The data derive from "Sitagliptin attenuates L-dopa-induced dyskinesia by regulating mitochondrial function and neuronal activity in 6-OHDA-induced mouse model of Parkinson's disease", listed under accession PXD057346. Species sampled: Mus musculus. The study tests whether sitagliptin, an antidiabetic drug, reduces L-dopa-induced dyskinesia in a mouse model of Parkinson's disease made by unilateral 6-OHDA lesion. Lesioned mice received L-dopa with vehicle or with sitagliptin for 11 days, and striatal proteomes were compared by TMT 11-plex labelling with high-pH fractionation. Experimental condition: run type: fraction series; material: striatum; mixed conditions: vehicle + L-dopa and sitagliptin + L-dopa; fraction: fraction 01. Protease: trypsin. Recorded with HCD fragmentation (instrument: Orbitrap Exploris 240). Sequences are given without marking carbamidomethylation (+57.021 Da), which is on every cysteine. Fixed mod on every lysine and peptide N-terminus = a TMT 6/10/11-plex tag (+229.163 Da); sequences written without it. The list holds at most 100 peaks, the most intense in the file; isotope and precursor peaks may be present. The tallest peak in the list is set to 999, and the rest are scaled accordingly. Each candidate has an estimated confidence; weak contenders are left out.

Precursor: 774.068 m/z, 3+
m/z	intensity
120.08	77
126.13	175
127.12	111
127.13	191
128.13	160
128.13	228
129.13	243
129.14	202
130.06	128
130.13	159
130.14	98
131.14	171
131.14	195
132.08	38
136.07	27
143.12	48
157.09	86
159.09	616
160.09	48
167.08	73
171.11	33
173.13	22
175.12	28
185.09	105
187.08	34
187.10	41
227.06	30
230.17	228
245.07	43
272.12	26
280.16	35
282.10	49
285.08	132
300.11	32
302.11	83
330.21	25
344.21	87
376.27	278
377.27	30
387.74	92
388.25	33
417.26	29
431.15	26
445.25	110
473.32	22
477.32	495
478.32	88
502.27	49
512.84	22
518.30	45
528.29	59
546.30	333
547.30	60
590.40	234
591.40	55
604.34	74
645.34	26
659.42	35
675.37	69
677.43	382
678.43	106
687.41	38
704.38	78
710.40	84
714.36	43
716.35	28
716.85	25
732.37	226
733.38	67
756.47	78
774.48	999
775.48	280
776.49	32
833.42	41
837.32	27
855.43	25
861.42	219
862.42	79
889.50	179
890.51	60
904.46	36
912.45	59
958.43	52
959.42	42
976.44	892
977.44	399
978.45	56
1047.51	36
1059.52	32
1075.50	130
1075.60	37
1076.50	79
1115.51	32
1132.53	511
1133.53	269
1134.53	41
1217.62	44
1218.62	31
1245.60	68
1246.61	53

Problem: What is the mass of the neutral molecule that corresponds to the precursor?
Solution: The neutral mass is 2319.182 Da, from (m/z − 1.00728) × 3.

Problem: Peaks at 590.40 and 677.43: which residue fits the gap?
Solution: The interval measures 87.03 and matches serine (S), residue mass 87.03.

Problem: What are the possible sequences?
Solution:
1) NTTWEDVGLWDPSLTK, secure

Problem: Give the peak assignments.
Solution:
- y1+ +K, 376.27
- y2+ +T, 477.32
- y3+ +L, 590.40
- y4+ +S, 677.43
- y5++ +P, 387.74
- y6+ +D, 889.50
- b1+ +N, 344.21
- b2+ +T, 445.25
- b3+ +T, 546.30
- b4+ +W, 732.37
- b5+ +E, 861.42
- b6+ +D, 976.44
- b7+ +V, 1075.50
- b8+ +G, 1132.53
- b9+ +L, 1245.60
- y4-H2O+, 659.42
- y4-H2O++, 330.21
- y5-H2O+, 756.47
- b3-H2O+, 528.29
- b4-H2O+, 714.36
- b6-H2O+, 958.43
- b6-NH3+, 959.42
- a2+, 417.26
- a3+, 518.30
- a4+, 704.38
- a5+, 833.42
- a7+, 1047.51
- a9+, 1217.62
- int GL-CO, 143.12
- int VG, 157.09
- int PS-H2O, 167.08
- int GL, 171.11
- int PS, 185.09
- int ED-H2O, 227.06
- int ED, 245.07
- int DVG, 272.12
- int DPS-H2O, 282.10
- int DPS, 300.11
- int WD, 302.11
- int WED, 431.15
- imm(W), 159.09
- cleaved tag, 230.17
- reporter, 126.13
- reporter, 127.12
- reporter, 127.13
- reporter, 128.13
- reporter, 128.13
- reporter, 129.13
- reporter, 129.14
- reporter, 130.13
- reporter, 130.14
- reporter, 131.14
- reporter, 131.14
- imm(W) iso1, 160.09
- y1+ iso1, 377.27
- y5++ iso1, 388.25
- y2+ iso1, 478.32
- b3+ iso1, 547.30
- y3+ iso1, 591.40
- y4+ iso1, 678.43
- b4+ iso1, 733.38
- b5+ iso1, 862.42
- y6+ iso1, 890.51
- b6+ iso1, 977.44
- b6+ iso2, 978.45
- b7+ iso1, 1076.50
- b8+ iso1, 1133.53
- b8+ iso2, 1134.53
- a9+ iso1, 1218.62
- b9+ iso1, 1246.61

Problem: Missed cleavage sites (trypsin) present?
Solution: No.

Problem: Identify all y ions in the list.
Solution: y1, y2, y3, y4, y5 and y6.

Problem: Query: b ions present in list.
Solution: b1, b2, b3, b4, b5, b6, b7, b8 and b9.